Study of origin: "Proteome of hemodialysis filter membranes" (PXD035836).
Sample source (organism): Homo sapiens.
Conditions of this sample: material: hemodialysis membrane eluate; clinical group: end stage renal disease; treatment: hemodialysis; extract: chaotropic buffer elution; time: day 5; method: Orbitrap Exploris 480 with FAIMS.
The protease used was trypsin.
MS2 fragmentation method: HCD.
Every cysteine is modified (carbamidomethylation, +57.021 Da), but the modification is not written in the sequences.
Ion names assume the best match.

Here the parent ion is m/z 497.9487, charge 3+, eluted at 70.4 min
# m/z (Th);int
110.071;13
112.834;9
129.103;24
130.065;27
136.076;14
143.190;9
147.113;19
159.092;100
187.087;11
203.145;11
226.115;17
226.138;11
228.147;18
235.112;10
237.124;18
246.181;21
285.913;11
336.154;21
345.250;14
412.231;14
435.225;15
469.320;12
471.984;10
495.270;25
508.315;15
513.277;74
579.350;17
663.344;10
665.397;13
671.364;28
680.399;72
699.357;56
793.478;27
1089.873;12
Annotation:
y1 +K	147.113
y2 +V	246.181
y3 +V	345.250
y4 +Y	508.315
y5 +A	579.350
y6 +T	680.399
y7 +L	793.478
b2 +RA	228.147
b4 +PS	412.231
b5 +T	513.277
b6 +W	699.357
y1-H2O	129.103
b5-H2O	495.270
a6	671.364
internal TAY	336.154
internal TAYV	435.225
imm. Y	136.076
imm. W	159.092
Peptide: RAPSTWLTAYVVK
Match confidence: 0.99
Modifications: none | Chemical formula: C70H110N18O18 | Error: -0.2 ppm | Intensity explained: 74% | Bonds covered: 10 of 12 | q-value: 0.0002 | Organism: Homo sapiens | Order not fixed by the main ion series: R1-A2, P3-S4